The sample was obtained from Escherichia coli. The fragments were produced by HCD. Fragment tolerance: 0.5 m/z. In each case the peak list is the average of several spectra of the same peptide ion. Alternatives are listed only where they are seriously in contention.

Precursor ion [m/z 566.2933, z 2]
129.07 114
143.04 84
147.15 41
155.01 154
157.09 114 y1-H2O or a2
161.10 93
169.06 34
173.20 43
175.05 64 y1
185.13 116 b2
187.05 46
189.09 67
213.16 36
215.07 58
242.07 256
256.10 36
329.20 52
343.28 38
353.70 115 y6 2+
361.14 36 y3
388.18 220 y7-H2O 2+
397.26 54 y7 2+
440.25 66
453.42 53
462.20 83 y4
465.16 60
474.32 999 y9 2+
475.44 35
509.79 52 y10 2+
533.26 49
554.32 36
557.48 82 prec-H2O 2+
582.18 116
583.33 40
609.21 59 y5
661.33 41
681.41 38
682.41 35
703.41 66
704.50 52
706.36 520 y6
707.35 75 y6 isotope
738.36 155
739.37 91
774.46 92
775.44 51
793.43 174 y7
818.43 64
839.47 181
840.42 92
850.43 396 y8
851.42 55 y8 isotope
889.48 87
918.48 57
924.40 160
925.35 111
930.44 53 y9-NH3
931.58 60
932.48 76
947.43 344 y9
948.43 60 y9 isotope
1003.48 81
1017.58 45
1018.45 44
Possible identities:
  LAPGSPFTGER | 99%
Molecular formula: C50H78N14O16 | Share of listed intensity explained: 53% | Residues the ladder does not order: G9-E10